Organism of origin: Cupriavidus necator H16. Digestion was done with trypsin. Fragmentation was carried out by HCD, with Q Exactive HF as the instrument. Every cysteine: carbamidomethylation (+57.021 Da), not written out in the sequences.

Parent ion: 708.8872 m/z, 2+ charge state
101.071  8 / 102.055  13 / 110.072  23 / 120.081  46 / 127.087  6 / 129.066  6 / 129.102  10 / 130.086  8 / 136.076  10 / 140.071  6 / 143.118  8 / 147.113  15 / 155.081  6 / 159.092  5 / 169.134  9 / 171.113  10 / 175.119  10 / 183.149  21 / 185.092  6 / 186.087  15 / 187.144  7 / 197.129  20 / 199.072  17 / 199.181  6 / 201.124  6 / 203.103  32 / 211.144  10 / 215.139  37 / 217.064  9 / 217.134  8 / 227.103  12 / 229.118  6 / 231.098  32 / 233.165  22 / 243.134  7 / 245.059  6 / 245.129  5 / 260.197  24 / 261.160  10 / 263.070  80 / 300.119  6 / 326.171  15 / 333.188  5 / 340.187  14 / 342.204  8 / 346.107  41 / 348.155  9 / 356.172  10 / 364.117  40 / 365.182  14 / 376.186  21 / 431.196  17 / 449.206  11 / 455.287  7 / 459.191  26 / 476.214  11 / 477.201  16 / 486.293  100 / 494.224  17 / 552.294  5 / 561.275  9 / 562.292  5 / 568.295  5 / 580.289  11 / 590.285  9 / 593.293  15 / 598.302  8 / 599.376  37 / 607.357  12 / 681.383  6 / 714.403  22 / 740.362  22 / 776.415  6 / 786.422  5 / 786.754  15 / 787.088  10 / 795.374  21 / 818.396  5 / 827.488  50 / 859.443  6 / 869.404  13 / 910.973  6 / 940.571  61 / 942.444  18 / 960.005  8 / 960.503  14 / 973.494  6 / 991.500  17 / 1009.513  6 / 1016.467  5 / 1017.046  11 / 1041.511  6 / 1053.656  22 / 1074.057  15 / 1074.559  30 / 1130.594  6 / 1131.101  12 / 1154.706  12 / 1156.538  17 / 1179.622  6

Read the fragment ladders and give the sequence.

The precursor m/z of 708.8872 at charge 2+ translates to a neutral mass of 1415.760 Da.

y ions in order from the C-terminus, measured from water plus a proton (19.018):
y1 147.113: +128.095 = K
y2 260.197: +113.084 = L/I
y4 486.293: +226.096 = maybe E + P; order not shown
y5 599.376: +113.083 = L/I
y6 714.403: +115.027 = D
y7 827.488: +113.085 = L/I
y8 940.571: +113.083 = L/I
y9 1053.656: +113.085 = L/I
y10 1154.706: +101.050 = T
What remains between the final y ion and the whole peptide (MH+)? 262.06 = maybe D + M(+15.99), or M + M; order not shown

b ions, from the N-terminus, starting at a proton (1.007):
b2 263.070: +262.063 = maybe D + M(+15.99), or M + M; order not shown
b3 364.117: +101.047 = T
b4 477.201: +113.084 = L/I
b5 590.285: +113.084 = L/I
b7 818.396: +228.111 = maybe D + L/I, or E + V, or M + P; order not shown

Together the steps give (262.063 Da)TLLLDL(226.096 Da)LK, with each open stretch written as its mass. L is written for L/I.

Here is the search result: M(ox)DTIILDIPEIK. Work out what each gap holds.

262.063 = M(ox)D (calculated 262.062)
226.096 = PE (calculated 226.095)
The peptide's calculated mass is 1415.758 Da.

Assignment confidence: 0.99
Peak labels:
mz,ion
102.055,immonium E
129.102,y1-H2O
130.086,y1-NH3
147.113,y1
199.072,b2-CH4SO
245.059,b2-H2O
260.197,y2
263.070,b2
300.119,b3-CH4SO
326.171,internal-DIP
340.187,internal-IPE
342.204,internal-ILD
346.107,b3-H2O
364.117,b3
449.206,a4
455.287,internal-IILD
459.191,b4-H2O
477.201,b4
486.293,y4
562.292,a5
590.285,b5
599.376,y5
714.403,y6
818.396,b7
827.488,y7
940.571,y8
1053.656,y9
1154.706,y10